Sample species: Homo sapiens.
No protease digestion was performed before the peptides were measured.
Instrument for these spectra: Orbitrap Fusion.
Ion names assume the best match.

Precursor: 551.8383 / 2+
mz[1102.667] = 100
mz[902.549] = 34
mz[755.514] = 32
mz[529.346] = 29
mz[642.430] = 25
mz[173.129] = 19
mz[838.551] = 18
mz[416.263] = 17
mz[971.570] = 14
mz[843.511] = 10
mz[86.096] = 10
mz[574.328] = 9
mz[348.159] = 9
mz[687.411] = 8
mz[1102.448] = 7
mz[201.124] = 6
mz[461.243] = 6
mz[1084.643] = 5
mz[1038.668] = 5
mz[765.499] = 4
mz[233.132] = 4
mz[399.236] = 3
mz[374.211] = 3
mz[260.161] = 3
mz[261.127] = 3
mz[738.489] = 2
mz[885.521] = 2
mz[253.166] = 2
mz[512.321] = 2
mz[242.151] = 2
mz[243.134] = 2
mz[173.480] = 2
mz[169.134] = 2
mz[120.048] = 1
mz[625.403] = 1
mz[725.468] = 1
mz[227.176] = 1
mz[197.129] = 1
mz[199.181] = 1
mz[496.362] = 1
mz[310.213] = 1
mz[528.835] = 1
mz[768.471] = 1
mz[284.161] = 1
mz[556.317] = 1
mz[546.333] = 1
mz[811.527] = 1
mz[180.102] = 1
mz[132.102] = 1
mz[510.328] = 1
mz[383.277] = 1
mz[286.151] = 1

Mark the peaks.
132.10: y1, 260.16: y2, 416.26: y3, 529.35: y4, 642.43: y5, 755.51: y6, 902.55: y7, 201.12: b2, 348.16: b3, 461.24: b4, 574.33: b5, 687.41: b6, 843.51: b7, 971.57: b8, 242.15: y2-H2O, 243.13: y2-NH3, 399.24: y3-NH3, 512.32: y4-NH3, 625.40: y5-NH3, 738.49: y6-NH3, 838.55: y7-CH4SO, 885.52: y7-NH3, 284.16: b3-CH4SO, 510.33: b5-CH4SO, 556.32: b5-H2O, 173.13: a2, 546.33: a5, 1102.67: parent, 199.18: int(LL-CO), 227.18: int(LL), 233.13: int(LM(+15.99)-CO), 261.13: int(LM(+15.99)), 374.21: int(LM(+15.99)L), 383.28: int(LIR), 496.36: int(LLIR), 86.10: immonium L/I

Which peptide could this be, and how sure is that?
SLM(+15.99)LLIRQL
Conf.: high
Alternative assignments: none

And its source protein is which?
Cell division control protein 6 homolog (CDC6, Q99741), residues 467 to 475.

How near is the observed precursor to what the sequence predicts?
m/z calculated: 551.8363. Resulting error: +3.7 ppm.

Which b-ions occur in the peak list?
b2, b3, b4, b5, b6, b7 and b8.